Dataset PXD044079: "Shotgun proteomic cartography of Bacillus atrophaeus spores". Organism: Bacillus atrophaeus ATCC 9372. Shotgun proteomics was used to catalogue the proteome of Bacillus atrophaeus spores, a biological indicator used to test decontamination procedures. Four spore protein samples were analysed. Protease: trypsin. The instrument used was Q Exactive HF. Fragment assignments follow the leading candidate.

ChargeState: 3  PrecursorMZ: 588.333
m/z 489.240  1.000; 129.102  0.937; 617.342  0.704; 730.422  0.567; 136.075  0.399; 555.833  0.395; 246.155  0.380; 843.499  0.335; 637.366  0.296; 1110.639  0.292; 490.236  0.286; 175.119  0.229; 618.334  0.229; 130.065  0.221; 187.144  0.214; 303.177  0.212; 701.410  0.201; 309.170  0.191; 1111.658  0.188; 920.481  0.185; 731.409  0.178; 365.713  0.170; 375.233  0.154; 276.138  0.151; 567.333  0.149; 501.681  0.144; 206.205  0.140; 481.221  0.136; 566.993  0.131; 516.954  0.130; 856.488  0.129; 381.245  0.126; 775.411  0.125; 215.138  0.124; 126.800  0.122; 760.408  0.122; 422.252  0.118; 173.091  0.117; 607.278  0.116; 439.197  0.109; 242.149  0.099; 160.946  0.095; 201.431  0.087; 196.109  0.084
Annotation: y1 +R at 175.119 | y2 +A at 246.155 | y3 +G at 303.177 | y5 +GE at 489.240 | y6 +K at 617.342 | y6^2 at 309.170 | y7 +L at 730.422 | y7^2 at 365.713 | y8 +I at 843.499 | y8^2 at 422.252 | y11^2 +PAV at 555.833 | y12^2 +Y at 637.366 | y13^2 +K at 701.410 | y14^3 +M(ox) at 516.954 | b2 +LT at 215.138 | b8 at 920.481 | b8-64 at 856.488 | a2 at 187.144 | int(M(ox)K) at 276.138 | int(PAVI) at 381.245 | int(M(ox)KY) at 439.197 | immonium Y at 136.075
Shortlist:
  LTM(ox)KYPAVILKGEGAR: 99%
Modifications: oxidation on M3 | Elemental formula: C79H135N21O22S | Calculated mass: 1761.9811 Da | Share of listed intensity explained: 61% | Bond coverage: 11 of 15 | Taxon: Bacillus atrophaeus | Order not shown by the fragments: L1-T2, P6-V8, G12-E13